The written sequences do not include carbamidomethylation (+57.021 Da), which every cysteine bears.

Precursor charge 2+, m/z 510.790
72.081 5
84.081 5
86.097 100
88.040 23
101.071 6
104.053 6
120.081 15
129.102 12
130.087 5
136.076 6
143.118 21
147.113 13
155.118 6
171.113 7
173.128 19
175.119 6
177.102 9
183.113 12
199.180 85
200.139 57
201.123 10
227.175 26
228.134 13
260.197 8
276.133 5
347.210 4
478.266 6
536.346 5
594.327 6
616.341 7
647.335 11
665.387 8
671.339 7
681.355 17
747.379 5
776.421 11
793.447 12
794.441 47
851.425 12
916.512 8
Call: NLQEYLLK - 98%
Mods: none
Molecular formula: C47H77N11O14
Monoisotopic mass: 1019.5651 Da
Intensity explained: 40%
Source protein: glutathione transferase (PSYICH_LOCUS2917, A0A9P0CLF4)
Location: 190-197
Taxon: Psylliodes chrysocephalus
Measured neutral mass: 1019.565 Da
Stretches of unproven order: N1-L2, Y5-L6
Peak identities:
mz,ion
86.097,L/I immonium
200.139,a2
228.134,b2
147.113,y1
793.447,y6
129.102,y1-H2O
776.421,y6-NH3
665.387,y5
260.197,y2
136.076,Y immonium
101.071,Q immonium
130.087,y1-NH3
536.346,y4
84.081,K-NH3 immonium

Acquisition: This one is from Psylliodes chrysocephalus. Experimental condition: material: whole body, adult females (pool of 4). Enzymatic digestion was performed using trypsin. The mass spectrometer used was Q Exactive, with HCD as the fragmentation method.